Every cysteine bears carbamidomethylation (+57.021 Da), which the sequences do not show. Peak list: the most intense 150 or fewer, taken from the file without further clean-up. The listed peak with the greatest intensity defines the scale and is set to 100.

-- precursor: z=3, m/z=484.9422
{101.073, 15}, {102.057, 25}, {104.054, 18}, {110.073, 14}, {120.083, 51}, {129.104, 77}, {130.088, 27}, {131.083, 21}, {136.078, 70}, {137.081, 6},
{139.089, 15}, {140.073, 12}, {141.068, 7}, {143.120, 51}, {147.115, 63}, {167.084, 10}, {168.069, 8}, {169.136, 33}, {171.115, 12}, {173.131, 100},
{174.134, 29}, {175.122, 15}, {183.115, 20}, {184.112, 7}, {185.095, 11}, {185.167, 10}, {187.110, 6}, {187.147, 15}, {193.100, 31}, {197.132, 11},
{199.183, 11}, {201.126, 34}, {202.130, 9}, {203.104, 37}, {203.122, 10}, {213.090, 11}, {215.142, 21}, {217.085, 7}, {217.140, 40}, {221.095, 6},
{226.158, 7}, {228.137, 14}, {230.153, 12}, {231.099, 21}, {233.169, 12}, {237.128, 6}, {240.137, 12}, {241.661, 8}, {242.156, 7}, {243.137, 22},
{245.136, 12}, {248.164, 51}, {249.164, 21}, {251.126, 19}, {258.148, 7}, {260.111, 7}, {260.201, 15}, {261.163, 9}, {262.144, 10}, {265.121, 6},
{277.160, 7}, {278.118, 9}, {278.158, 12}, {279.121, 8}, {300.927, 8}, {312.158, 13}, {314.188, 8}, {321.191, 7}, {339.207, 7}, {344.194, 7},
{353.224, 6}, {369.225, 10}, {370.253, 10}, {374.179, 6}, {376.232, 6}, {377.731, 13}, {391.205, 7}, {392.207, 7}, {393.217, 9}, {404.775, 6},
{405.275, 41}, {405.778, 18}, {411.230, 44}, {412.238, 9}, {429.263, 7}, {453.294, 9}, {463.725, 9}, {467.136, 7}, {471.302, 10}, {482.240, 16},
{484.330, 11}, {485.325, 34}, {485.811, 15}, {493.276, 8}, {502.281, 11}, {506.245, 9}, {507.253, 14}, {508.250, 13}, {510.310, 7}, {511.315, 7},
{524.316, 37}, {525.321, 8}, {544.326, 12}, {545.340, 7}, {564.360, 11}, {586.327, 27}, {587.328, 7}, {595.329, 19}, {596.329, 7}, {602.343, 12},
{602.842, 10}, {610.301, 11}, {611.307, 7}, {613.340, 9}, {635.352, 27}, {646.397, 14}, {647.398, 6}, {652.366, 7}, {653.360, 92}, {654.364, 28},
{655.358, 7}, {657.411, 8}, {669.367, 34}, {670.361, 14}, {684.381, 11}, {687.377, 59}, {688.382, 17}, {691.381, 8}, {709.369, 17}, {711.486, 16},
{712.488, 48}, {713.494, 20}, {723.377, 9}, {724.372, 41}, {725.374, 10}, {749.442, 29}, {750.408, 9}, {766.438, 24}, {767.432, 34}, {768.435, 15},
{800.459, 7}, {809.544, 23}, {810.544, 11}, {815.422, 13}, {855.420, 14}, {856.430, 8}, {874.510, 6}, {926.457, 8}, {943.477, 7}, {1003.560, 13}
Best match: KQLTDTIELYTK
Certainty: 99%
Alternative assignments: -
Modified residues: none; Molecular formula: C65H109N15O22; Calculated mass: 1451.7872 Da; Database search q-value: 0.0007; Taxon: Carnobacterium divergens; Observed mass: 1451.805 Da; Order taken from the database: K1-L3
Assignments: 101.073 (Imm-Q), 102.057 (Imm-E), 120.083 (b2-H2O^2), 129.104 (y1-H2O), 130.088 (y1-NH3), 136.078 (Imm-Y), 137.081 (Imm-Y isotope), 147.115 (y1), 230.153 (y2-H2O), 240.137 (b2-NH3), 248.164 (y2), 249.164 (y2 isotope), 344.194 (b6^2), 353.224 (b3-NH3), 370.253 (b3), 393.217 (y3-H2O), 411.230 (y3), 471.302 (b4), 507.253 (internal-ELYT), 524.316 (y4), 525.321 (y4 isotope), 586.327 (b5), 587.328 (b5 isotope), 635.352 (y5-H2O), 653.360 (y5), 654.364 (y5 isotope), 669.367 (b6-H2O), 687.377 (b6), 688.382 (b6 isotope), 766.438 (y6), 800.459 (b7)

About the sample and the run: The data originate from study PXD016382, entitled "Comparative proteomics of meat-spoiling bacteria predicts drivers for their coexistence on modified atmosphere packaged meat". Proteins were proteolysed with trypsin. Precursors were fragmented using HCD; instrument: Q Exactive HF-X.